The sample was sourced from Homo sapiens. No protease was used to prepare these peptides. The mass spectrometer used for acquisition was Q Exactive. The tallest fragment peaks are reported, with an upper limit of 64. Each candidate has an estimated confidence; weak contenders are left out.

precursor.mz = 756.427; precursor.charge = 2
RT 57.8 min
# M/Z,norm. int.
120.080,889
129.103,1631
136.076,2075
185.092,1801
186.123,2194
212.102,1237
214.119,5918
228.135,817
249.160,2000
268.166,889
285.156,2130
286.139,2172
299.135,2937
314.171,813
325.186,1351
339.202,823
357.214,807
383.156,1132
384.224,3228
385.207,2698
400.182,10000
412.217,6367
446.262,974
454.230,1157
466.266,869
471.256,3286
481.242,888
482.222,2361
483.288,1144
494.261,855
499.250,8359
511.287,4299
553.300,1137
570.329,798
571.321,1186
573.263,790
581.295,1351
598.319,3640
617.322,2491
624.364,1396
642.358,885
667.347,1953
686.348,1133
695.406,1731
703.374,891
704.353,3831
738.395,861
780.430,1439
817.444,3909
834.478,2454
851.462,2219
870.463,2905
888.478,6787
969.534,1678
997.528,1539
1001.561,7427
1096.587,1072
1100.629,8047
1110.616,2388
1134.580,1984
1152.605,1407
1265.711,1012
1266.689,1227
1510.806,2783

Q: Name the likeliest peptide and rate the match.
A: SPNIVIALSGNKADL
Conf.: 99%
Close rivals: none found

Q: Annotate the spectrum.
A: {"185.09": "b2", "299.14": "b3", "325.19": "internal PNI", "384.22": "a4", "412.22": "b4", "446.26": "y4", "483.29": "a5", "494.26": "b5-NH3", "511.29": "b5", "617.32": "y6", "624.36": "b6", "686.35": "y7-H2O", "695.41": "b7", "704.35": "y7", "817.44": "y8", "870.46": "y9-H2O", "888.48": "y9", "1001.56": "y10", "1100.63": "y11", "1265.71": "b13"}

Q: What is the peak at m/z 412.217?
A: What appears at m/z 412.217 is b4, namely the first 4 residues (SPNI), charge 1+.

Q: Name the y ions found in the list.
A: y4, y6, y7, y8, y9, y10 and y11.

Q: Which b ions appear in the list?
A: b2, b3, b4, b5, b6, b7 and b13.